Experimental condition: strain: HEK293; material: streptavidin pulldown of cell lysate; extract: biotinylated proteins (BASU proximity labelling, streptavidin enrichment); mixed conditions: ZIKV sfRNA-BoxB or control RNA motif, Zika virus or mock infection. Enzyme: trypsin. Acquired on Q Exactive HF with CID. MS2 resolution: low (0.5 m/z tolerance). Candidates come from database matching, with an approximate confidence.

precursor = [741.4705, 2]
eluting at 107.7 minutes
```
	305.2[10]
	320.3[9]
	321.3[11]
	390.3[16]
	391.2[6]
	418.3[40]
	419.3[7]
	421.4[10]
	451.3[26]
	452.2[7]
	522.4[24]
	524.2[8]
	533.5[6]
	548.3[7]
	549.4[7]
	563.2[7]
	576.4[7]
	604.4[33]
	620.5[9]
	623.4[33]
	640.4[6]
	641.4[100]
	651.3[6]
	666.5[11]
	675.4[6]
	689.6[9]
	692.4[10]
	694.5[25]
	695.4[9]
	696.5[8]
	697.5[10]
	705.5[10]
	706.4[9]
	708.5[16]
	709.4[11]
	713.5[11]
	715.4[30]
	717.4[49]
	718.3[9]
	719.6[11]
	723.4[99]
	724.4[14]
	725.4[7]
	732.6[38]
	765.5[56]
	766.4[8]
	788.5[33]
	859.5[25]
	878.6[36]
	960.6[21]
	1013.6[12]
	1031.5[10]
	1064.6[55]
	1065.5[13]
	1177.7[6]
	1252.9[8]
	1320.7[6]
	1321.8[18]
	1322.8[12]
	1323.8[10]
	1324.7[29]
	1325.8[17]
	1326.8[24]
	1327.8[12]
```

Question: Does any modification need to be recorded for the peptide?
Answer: Reportable modification: yes; a TMTpro tag on the N-terminus and a TMTpro tag on K8.

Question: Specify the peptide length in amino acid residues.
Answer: Number of residues: 8.

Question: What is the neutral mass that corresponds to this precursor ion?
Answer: In daltons, 1480.926, from (m/z − 1.00728) × 2.

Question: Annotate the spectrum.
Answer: 765.5 is y5+, 1064.6 is y7+, 717.4 is b3+, 418.3 is b1+, 732.6 is precursor-H2O++, 878.6 is y6+, 788.5 is b4+, 604.4 is b2+, 623.4 is y3+, 451.3 is y1+, 859.5 is b5+, 694.5 is y4+, 522.4 is y2+, 960.6 is b6+, 390.3 is a1+, 1065.5 is y7+ isotope, 1013.6 is b7-H2O+, 1031.5 is b7+, 718.3 is b3+ isotope, 695.4 is y4+ isotope, 689.6 is a3+, 766.4 is y5+ isotope, 452.2 is y1+ isotope, 419.3 is b1+ isotope, 576.4 is a2+

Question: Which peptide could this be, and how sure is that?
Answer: (+304.21)-LWIAATAK(+304.21), probability 99%

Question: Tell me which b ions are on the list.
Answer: b1, b2, b3, b4, b5, b6 and b7.